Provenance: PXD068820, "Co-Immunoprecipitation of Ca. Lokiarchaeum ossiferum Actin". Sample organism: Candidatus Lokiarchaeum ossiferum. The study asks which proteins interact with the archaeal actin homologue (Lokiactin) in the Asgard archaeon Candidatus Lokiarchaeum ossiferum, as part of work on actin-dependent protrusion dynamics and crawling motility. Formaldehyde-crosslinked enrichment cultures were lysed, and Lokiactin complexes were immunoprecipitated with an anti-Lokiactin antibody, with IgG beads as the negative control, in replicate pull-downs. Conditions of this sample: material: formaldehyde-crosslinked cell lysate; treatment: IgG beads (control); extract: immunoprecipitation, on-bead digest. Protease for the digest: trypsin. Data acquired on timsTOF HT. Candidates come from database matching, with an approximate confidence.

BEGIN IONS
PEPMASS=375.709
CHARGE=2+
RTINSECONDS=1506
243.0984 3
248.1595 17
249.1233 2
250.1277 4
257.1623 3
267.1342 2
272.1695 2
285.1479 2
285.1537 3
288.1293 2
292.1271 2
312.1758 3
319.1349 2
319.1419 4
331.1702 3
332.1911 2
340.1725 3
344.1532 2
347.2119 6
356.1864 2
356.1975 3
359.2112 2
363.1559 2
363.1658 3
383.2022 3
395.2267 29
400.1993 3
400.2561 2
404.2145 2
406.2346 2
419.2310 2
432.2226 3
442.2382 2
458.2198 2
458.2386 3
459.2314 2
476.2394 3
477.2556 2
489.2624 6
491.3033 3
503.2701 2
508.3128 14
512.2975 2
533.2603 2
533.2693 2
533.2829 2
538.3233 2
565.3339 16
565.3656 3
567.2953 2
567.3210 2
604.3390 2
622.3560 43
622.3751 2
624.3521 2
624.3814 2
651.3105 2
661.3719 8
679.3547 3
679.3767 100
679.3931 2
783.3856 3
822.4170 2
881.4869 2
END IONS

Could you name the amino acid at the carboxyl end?
Residue: lysine (K).

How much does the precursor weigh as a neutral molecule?
It comes to 749.403 Da, via (m/z − 1.00728) × 2.

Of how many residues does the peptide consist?
Residue count: 8.

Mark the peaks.
248.1595 y_2, 249.1233 FT internal, 285.1537 GGGI internal, 356.1975 b_5, 395.2267 y_3, 419.2310 GIFT internal, 508.3128 y_4, 565.3339 y_5, 604.3390 y_6-H2O, 622.3560 y_6, 661.3719 y_7-H2O, 679.3767 y_7

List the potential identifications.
{"AGGGIFTK": "99%"}

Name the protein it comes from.
K(+)-insensitive pyrophosphate-energized proton pump (hppA, A0ABY6HLR5), residues 185 to 192.